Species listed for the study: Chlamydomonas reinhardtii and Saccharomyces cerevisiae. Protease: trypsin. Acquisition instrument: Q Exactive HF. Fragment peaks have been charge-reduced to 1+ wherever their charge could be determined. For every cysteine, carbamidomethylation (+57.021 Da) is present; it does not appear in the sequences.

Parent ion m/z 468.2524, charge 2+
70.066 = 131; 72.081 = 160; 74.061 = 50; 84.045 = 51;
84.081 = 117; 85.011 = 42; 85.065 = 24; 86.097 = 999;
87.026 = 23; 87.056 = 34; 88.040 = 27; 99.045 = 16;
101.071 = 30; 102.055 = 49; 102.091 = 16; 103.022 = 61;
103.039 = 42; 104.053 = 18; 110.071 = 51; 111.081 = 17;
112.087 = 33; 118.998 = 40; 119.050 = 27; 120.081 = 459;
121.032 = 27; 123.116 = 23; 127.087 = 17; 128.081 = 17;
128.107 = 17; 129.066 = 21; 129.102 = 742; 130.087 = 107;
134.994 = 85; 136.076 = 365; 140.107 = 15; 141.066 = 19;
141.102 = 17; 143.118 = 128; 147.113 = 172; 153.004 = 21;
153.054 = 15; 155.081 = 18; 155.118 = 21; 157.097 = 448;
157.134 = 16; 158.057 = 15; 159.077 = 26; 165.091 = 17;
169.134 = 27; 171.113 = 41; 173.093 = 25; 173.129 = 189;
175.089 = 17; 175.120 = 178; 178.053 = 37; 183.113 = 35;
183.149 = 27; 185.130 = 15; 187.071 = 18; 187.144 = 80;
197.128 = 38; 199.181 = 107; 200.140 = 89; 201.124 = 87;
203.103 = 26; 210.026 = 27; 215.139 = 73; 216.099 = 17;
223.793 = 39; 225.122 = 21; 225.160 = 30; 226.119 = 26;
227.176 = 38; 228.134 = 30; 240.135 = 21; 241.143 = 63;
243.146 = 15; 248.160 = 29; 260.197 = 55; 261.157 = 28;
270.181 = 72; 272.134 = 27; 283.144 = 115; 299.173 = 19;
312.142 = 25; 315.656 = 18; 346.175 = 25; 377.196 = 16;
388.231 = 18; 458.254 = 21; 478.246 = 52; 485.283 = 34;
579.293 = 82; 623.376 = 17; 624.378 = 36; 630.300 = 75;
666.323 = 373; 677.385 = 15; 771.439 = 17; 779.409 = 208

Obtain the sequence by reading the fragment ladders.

The precursor is at m/z 468.2524, its charge is 2+, and its neutral mass is 934.490 Da.

With water plus a proton (19.018) as the starting point, the y ladder from the C-terminus reads:
y1 175.120: +156.102 = R
y3 377.196: +202.076 = possibly A + M, or D + S, or T + T (order not shown)
y4 478.246: +101.050 = T
y5 579.293: +101.047 = T
y6 666.323: +87.030 = S
y7 779.409: +113.086 = L/I
What remains between the final y ion and the whole peptide (MH+)? 156.09 = possibly R, or G + V (order not shown)

b fragments, read from the N-terminus, starting with one proton (1.007):
b 157.097: +156.090 = possibly R, or G + V (order not shown)
b 270.181: +113.084 = L/I

Together the steps give [156.090 Da]LSTT[202.076 Da]R, with each open stretch written as its mass. Each L may be isoleucine.

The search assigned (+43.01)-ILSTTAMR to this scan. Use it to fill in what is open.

- (+43.01)-I: calculated 156.090, observed 156.090
- AM: calculated 202.078, observed 202.076
The whole peptide comes to 934.491 Da, against 934.490 measured.

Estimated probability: 0.90
Ions assigned: 74.061 (Imm-T); 86.097 (Imm-L/I); 104.053 (Imm-M); 112.087 (Imm-R-NH3); 129.102 (a1); 155.081 (TA-H2O internal); 157.097 (b1); 173.093 (TA internal); 173.129 (LS-CO internal); 175.120 (y1); 183.113 (LS-H2O internal); 201.124 (LS internal); 203.103 (TT internal); 270.181 (b2); 377.196 (y3); 478.246 (y4); 579.293 (y5); 666.323 (y6); 779.409 (y7)